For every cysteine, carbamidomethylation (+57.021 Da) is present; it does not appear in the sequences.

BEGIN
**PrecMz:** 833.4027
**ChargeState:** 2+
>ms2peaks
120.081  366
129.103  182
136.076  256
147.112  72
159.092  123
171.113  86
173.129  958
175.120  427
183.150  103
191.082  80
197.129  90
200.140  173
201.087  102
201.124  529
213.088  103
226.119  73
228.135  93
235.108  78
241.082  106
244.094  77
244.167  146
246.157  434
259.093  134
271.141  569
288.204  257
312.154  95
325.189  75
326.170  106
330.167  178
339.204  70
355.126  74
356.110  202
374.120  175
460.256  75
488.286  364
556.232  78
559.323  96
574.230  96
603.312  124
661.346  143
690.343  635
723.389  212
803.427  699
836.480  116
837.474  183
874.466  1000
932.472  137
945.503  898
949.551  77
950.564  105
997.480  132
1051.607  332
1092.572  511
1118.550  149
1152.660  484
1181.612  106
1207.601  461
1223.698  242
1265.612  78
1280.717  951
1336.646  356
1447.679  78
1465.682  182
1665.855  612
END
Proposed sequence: SIEEDFAALSDAELR [very high]
Mods: none | Molecular formula: C71H112N18O28 | Matched intensity: 55% | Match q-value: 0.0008 | Source protein: Protein translocase subunit SecA (secA, A0ABY3Z7G9) | Location: 28-42 | Order not shown by the fragments: S1-I2, A12-E13
Fragment annotation:
- y8, 874.466
- a2, 173.129
- y9, 945.503
- y7, 803.427
- y6, 690.343
- b2, 201.124
- y10, 1092.572
- y11, 1207.601
- y1, 175.120
- imm(F), 120.081
- y4, 488.286
- y12, 1336.646
- y2, 288.204
- EED-H2O internal, 356.110
- y13, 1465.682
- b3, 330.167
- EED internal, 374.120
- EE internal, 259.093
- y5, 603.312
- EE-H2O internal, 241.082
- AE internal, 201.087
- b3-H2O, 312.154
- y13-H2O, 1447.679
- b5-H2O, 556.232

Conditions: The sample was sourced from Streptomyces rimosus subsp. rimosus. Sample conditions: material: cells. Proteins were subjected to digestion with trypsin. These spectra were measured on Q Exactive HF. Processing: isotope clusters collapsed and converted to charge 1; other peaks left as measured.